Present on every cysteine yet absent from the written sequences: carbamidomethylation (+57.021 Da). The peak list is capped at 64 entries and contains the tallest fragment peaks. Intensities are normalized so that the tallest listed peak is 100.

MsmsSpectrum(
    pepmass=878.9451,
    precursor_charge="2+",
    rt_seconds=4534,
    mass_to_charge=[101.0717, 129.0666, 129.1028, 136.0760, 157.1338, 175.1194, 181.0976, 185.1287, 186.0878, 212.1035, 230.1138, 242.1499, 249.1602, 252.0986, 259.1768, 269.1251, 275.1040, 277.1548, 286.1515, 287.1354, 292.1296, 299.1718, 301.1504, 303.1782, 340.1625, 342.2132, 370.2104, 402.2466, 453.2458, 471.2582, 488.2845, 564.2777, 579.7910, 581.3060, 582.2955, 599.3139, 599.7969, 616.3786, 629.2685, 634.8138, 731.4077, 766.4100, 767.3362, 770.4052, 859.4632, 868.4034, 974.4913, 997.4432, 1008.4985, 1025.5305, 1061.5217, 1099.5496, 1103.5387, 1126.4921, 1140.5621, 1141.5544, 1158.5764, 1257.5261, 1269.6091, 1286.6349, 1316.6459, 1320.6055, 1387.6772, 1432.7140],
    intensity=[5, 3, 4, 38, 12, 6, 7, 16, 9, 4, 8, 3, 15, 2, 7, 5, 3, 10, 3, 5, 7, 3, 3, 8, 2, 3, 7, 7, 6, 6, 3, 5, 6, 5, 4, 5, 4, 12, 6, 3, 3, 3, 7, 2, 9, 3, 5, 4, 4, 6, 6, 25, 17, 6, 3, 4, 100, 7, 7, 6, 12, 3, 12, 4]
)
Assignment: ALGQTQPSDQDTLVQR
Match probability: 0.99
Calculated monoisotopic mass: 1755.8751 Da
Mass error: +0.3 ppm
Explained intensity: 57%
Bond coverage: 13 of 15
From protein: PDZ and LIM domain protein 5 (PDLIM5, Q96HC4)
Fragment matches: 175.1194 -> y1 | 303.1782 -> y2 | 402.2466 -> y3 | 616.3786 -> y5 | 731.4077 -> y6 | 859.4632 -> y7 | 974.4913 -> y8 | 1061.5217 -> y9 | 1158.5764 -> y10 | 579.7910 -> y10++ | 1286.6349 -> y11 | 1387.6772 -> y12 | 185.1287 -> b2 | 242.1499 -> b3 | 370.2104 -> b4 | 471.2582 -> b5 | 599.3139 -> b6 | 286.1515 -> y2-NH3 | 1140.5621 -> y10-H2O | 1141.5544 -> y10-NH3 | 1269.6091 -> y11-NH3 | 634.8138 -> y11-H2O++ | 453.2458 -> b5-H2O | 581.3060 -> b6-H2O | 157.1338 -> a2 | 342.2132 -> a4 | 186.0878 -> internal GQ | 212.1035 -> internal QT-H2O | 230.1138 -> internal QT | 269.1251 -> internal GQT-H2O | 287.1354 -> internal GQT | 299.1718 -> internal LGQ | 101.0717 -> Imm-Q

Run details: Species of origin: Homo sapiens. Conditions of this sample: material: cultured cells; method: SILAC triplex (light, medium, heavy), Q Exactive HCD DDA; mixed cell types: embryonic stem cells, embryonic stem cell-derived MSC, bone marrow-derived MSC; extract: cytosolic protein fraction; fraction: 1. Tandem mass spectra were obtained by HCD.